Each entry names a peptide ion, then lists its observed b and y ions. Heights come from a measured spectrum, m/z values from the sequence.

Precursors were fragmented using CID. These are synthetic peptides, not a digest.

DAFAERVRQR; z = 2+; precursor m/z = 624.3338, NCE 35
  303.178 [3%] "y2"
  334.140 [2%] "b3"
  357.728 [11%] "y5++"
  405.177 [1%] "b4"
  459.279 [1%] "y3"
  473.249 [4%] "b8++"
  531.302 [3%] "y8++"
  534.219 [1%] "b5"
  537.278 [32%] "b9++"
  558.347 [37%] "y4"
  566.820 [100%] "y9++"
  690.321 [3%] "b6"
  789.389 [2%] "b7"
  945.490 [4%] "b8"
  1073.549 [5%] "b9"

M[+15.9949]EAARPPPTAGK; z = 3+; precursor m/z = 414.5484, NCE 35
  277.085 [11%] "b2"
  288.134 [7%] "b5++"
  334.192 [15%] "y7++"
  348.122 [7%] "b3"
  447.761 [48%] "y9++"
  473.272 [7%] "y5"
  483.280 [100%] "y10++"
  484.237 [52%] "b9++"
  548.266 [22%] "b11++"
  575.261 [4%] "b5"
  667.377 [7%] "y7"

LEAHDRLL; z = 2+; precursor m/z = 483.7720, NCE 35
  243.134 [20%] "b2"
  245.186 [2%] "y2"
  314.171 [6%] "b3"
  327.190 [24%] "y5++"
  361.683 [8%] "b6++"
  362.709 [100%] "y6++"
  401.287 [9%] "y3"
  418.225 [45%] "b7++"
  427.230 [28%] "y7++"
  451.230 [9%] "b4"
  516.314 [27%] "y4"
  566.257 [5%] "b5"
  653.373 [25%] "y5"
  722.358 [3%] "b6"
  724.410 [39%] "y6"
  835.442 [1%] "b7"
  853.453 [2%] "y7"